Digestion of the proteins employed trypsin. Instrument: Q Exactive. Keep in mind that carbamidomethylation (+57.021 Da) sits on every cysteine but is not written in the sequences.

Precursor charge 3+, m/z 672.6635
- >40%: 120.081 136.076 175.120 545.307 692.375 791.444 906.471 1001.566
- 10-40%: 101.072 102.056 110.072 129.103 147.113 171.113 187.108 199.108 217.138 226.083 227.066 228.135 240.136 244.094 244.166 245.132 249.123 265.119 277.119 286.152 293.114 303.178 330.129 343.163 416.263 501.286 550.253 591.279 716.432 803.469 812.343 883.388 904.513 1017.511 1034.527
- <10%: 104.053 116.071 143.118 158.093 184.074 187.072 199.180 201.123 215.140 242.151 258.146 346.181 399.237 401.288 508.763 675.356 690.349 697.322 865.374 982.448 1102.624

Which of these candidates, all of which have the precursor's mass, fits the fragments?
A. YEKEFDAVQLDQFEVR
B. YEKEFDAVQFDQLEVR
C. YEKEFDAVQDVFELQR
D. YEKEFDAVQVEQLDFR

C
Matched b and y ions per candidate: 9 for A, 9 for B, 14 for C and 9 for D.

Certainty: 99%
Assignments: 101.072 [immonium Q]; 102.056 [immonium E]; 120.081 [immonium F]; 136.076 [immonium Y]; 143.118 [internal AV-CO]; 158.093 [y1-NH3+]; 171.113 [internal AV]; 175.120 [y1+]; 187.072 [internal DA]; 228.135 [internal VQ]; 240.136 [internal EK-H2O]; 242.151 [internal LQ]; 244.094 [internal QD]; 249.123 [internal EF-CO]; 258.146 [internal EK]; 265.119 [a2+]; 277.119 [internal EF]; 286.152 [y2-NH3+]; 293.114 [b2+]; 303.178 [y2+]; 343.163 [internal VQD]; 399.237 [y3-NH3+]; 416.263 [y3+]; 508.763 [y8-H2O++]; 545.307 [y4+]; 550.253 [b4+]; 692.375 [y5+]; 697.322 [b5+]; 791.444 [y6+]; 812.343 [b6+]; 865.374 [b7-H2O+]; 883.388 [b7+]; 906.471 [y7+]; 982.448 [b8+]; 1017.511 [y8-NH3+]; 1034.527 [y8+]